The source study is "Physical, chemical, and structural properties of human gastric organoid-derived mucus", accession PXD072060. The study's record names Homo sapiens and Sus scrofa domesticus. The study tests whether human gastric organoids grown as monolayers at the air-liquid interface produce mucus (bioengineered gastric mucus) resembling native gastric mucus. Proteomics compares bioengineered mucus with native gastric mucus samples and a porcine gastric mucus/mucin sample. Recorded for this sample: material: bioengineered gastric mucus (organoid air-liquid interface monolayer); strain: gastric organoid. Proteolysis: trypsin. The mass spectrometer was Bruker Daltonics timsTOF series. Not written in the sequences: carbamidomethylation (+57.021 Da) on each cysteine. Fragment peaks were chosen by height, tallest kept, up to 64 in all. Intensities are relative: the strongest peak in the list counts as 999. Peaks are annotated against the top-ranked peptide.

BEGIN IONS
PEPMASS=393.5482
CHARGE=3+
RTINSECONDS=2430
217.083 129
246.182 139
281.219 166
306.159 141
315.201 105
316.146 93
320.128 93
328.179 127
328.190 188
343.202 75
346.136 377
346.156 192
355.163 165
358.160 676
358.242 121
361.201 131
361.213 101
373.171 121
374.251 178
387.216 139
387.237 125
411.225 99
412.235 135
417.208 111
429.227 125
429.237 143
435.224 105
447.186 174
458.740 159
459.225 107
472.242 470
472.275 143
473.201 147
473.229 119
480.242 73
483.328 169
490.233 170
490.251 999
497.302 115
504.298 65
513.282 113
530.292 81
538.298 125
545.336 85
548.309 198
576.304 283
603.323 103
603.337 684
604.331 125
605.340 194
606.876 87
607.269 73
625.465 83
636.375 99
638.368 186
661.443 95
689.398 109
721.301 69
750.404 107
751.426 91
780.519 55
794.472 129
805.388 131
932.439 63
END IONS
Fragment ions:
m/z 246.18: y2 +VK
m/z 361.21: y3 +D
m/z 490.25: y4 +E
m/z 603.34: y5 +L
m/z 750.40: y6 +F
m/z 328.19: b3 +LVD
m/z 429.24: b4 +T
m/z 576.30: b5 +F
m/z 689.40: b6 +L
m/z 343.20: y3-H2O
m/z 472.24: y4-H2O
m/z 473.23: y4-NH3
m/z 411.23: b4-H2O
m/z 548.31: a5
m/z 358.16: internal LED
Putative peptide: LVDTFLEDVK
Probability correct: 99%
PTMs: none
Elemental formula: C54H87N11O18
Intensity explained: 41%
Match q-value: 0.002
Observed mass: 1177.623 Da